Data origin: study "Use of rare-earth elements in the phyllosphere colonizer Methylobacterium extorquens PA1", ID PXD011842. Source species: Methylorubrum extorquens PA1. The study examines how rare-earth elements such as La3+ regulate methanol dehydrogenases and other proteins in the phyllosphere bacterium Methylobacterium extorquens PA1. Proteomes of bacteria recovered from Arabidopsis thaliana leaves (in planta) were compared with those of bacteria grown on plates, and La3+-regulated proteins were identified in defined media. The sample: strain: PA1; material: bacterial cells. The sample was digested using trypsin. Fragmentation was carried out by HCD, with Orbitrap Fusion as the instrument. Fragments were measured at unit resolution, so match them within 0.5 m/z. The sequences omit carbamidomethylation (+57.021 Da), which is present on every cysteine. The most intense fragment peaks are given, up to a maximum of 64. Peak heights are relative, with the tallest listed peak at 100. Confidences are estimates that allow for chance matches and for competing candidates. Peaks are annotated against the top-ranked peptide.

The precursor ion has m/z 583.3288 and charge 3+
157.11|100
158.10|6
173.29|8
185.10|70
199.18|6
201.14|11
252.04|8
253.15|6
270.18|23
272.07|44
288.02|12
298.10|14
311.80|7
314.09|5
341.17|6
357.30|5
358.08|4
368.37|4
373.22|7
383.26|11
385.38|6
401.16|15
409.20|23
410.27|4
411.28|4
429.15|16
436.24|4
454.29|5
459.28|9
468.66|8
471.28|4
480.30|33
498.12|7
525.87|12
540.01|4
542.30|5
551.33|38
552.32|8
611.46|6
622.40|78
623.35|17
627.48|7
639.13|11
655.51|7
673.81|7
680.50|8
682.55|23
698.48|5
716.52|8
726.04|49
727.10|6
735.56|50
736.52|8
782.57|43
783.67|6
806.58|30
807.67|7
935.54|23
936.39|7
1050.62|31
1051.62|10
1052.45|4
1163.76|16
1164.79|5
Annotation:
272.07 → y2 +PR
409.20 → y3 +H
480.30 → y4 +A
551.33 → y5 +A
622.40 → y6 +A
311.80 → y6^2+
735.56 → y7 +I
806.58 → y8 +A
935.54 → y9 +E
1050.62 → y10 +D
525.87 → y10^2+
1163.76 → y11 +L
639.13 → y12^2+ +I
682.55 → y13^2+ +S
726.04 → y14^2+ +S
782.57 → y15^2+ +L
185.10 → b2 +AL
298.10 → b3 +L
385.38 → b4 +S
698.48 → b7 +SIL
459.28 → y9-H2O^2+
454.29 → b5-H2O
680.50 → b7-H2O
270.18 → a3
357.30 → a4
157.11 → a2 or y1-H2O
410.27 → y3 13C
552.32 → y5 13C
623.35 → y6 13C
736.52 → y7 13C
807.67 → y8 13C
936.39 → y9 13C
1051.62 → y10 13C
1164.79 → y11 13C
Candidates, best first: {"ALLSSILDEAIAAAHPR": "confident, 99%"}
Modifications: none | Calculated monoisotopic mass: 1746.9628 Da | Explained intensity: 79% | Bond coverage: 14 of 16 | Observed mass: 1746.965 Da